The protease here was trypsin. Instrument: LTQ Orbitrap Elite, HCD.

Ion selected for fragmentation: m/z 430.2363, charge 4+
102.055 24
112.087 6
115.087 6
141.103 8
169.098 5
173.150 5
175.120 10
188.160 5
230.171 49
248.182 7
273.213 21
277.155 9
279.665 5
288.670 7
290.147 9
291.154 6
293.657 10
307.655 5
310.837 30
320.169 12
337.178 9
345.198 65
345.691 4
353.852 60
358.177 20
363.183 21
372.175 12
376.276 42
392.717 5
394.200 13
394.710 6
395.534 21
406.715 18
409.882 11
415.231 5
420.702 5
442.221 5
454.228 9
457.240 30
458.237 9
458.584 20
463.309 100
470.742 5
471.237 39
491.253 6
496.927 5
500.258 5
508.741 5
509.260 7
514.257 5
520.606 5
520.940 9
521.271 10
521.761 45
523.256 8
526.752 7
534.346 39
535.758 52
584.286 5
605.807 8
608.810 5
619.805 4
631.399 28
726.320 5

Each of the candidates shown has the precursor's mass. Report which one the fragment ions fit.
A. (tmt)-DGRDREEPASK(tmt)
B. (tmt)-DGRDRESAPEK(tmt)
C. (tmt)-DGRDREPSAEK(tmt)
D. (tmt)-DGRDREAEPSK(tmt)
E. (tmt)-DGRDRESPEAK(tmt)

A
Counting the matched b and y ions gives 13 for A, 9 for B, 8 for C, 9 for D and 9 for E.

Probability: 0.99
Fragment assignments: 376.276 -> y1 | 463.309 -> y2 | 534.346 -> y3 | 631.399 -> y4 | 458.584 -> y10+++ | 345.198 -> b1 | 279.665 -> b3++ | 337.178 -> b4++ | 415.231 -> b5++ | 277.155 -> b5+++ | 320.169 -> b6+++ | 363.183 -> b7+++ | 395.534 -> b8+++ | 406.715 -> b5-NH3++ | 470.742 -> b6-H2O++ | 471.237 -> b6-NH3++ | 535.758 -> b7-NH3++ | 584.286 -> b8-NH3++ | 619.805 -> b9-NH3++ | 141.103 -> int PA-CO | 169.098 -> int PA | 102.055 -> imm E | 112.087 -> imm R-NH3 | 230.171 -> whole tag